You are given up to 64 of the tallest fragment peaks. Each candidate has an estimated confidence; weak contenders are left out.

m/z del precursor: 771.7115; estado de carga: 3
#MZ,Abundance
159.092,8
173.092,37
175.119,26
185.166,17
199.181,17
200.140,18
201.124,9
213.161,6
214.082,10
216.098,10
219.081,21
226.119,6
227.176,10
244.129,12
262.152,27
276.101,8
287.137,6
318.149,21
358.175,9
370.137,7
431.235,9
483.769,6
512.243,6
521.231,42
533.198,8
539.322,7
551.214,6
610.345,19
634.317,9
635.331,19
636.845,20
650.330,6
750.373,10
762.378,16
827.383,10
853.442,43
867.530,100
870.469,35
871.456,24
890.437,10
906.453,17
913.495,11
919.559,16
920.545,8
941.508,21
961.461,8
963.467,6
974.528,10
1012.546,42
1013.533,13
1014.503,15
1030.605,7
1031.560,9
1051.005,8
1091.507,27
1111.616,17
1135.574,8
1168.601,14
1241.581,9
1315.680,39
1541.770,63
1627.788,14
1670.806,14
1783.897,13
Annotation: y1 +R at 175.119; y5 at 610.345; y7 +GW at 853.442; y8++ +I at 483.769; y10 +SD at 1168.601; y13 +DSK[Carbamyl] at 1541.770; y14 +E at 1670.806; y15 +L at 1783.897; b2 +TA at 173.092; b3 +A at 244.129; y13-H2O++ at 762.378; y14-NH3++ at 827.383; b3-H2O at 226.119; b6-H2O at 512.243; internal ASQ at 287.137; internal AASQ at 358.175; Imm-W at 159.092
Peptide: TAASQALEDSK[Carbamyl]SDIGWGHQIR 35% / another sequence or form 65%
Measured neutral mass: 2312.113 Da

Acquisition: This sample is of Pseudomonas aeruginosa BWHPSA046 origin. Sample details: strain: PAO1; material: total cell lysate; extract: streptavidin enrichment of desthiobiotin-clicked proteins. Proteolysis was carried out with trypsin. Instrument used: Q Exactive Plus. These are deconvoluted peaks, so an ion of higher charge, the precursor included, can appear at its 1+ m/z.